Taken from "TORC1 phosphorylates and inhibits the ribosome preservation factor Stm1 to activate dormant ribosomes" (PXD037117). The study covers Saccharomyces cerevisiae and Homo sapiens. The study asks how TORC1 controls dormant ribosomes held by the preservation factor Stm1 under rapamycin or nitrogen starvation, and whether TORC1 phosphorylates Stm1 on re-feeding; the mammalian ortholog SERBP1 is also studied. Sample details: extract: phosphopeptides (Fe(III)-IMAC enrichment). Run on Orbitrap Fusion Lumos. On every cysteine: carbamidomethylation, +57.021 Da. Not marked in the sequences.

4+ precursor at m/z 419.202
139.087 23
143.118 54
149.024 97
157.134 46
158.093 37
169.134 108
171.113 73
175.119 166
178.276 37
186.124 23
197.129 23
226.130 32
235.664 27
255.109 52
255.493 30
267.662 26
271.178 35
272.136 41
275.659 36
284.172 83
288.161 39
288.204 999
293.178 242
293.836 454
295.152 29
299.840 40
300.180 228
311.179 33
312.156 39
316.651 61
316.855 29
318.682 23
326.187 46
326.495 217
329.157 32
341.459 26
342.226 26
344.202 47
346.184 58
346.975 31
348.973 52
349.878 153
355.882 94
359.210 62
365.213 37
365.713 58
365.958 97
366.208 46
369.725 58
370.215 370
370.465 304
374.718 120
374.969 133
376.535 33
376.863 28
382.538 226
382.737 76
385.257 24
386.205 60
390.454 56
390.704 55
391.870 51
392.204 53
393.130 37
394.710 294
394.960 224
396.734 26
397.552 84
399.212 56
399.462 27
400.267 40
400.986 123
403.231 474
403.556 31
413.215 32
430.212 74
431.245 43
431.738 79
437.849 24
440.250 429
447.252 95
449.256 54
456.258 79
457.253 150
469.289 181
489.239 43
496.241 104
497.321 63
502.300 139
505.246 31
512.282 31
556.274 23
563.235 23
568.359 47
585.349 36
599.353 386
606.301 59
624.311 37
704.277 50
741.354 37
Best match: no reliable match
Neutral mass: 1672.779 Da